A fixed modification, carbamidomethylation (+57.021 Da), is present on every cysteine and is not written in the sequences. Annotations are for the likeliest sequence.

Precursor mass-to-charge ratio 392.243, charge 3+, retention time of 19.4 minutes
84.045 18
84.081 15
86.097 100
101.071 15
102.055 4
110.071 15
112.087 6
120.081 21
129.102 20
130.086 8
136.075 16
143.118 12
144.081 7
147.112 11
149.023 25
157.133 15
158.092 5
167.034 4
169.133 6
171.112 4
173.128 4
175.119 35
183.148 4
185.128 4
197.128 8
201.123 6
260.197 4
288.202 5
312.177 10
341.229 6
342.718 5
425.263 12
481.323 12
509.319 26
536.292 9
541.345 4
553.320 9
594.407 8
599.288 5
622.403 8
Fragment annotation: {"y1 +R": 175.119, "y2 +H": 312.177, "y3 +I": 425.263, "y4 +Q": 553.320, "b2 +AI": 185.128, "b3 +R": 341.229, "b5 +PA": 509.319, "b6 +I": 622.403, "y1-NH3": 158.092, "y4-NH3": 536.292, "a2": 157.133, "a5": 481.323, "a6": 594.407, "imm Q-NH3": 84.045, "imm L/I": 86.097, "imm Q": 101.071, "imm H": 110.071, "imm R-NH3": 112.087}
Ranking: {"AIRPAIQIHR": "99%"}
Modifications: none | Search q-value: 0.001 | Source protein: Chondroitin sulfate proteoglycan 4 (CSPG4, Q6UVK1) | Taxon: Homo sapiens | Neutral mass: 1173.707 Da | Termini: one end was not made by the enzyme

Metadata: Taxon: Homo sapiens. Recorded for this sample: run type: fraction series; strain: 143B osteosarcoma-derived cybrid; genotype: lacking mitochondrial MT-CO1 (Cox1); extract: blue-native gel slice, in-gel tryptic digest; fraction: 37. The peptides come from proteins digested with trypsin. Instrument used: Q Exactive. Fragmentation used: HCD.